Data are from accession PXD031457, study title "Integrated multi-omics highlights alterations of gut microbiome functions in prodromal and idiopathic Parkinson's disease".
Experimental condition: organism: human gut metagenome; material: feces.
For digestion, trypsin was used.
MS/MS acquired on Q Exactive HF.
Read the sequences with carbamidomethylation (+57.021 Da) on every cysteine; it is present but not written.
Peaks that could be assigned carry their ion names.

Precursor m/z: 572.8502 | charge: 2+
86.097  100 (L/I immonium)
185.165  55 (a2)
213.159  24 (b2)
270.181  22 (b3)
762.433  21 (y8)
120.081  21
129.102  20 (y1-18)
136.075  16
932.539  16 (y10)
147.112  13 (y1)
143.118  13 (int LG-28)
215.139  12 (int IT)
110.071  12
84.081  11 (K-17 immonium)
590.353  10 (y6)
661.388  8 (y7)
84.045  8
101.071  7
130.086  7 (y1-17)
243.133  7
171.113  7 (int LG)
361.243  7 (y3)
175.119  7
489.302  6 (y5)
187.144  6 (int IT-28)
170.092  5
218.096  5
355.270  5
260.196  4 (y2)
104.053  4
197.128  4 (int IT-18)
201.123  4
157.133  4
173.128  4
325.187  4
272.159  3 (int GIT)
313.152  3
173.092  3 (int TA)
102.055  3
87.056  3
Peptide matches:
  VLGITATGATLK, 0.99
Molecular formula: C51H93N13O16 | Monoisotopic mass: 1143.6863 Da | Precursor error: -0.4 ppm | Explained intensity: 75% | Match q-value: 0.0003 | Order taken from the database: V1-L2, G8-A9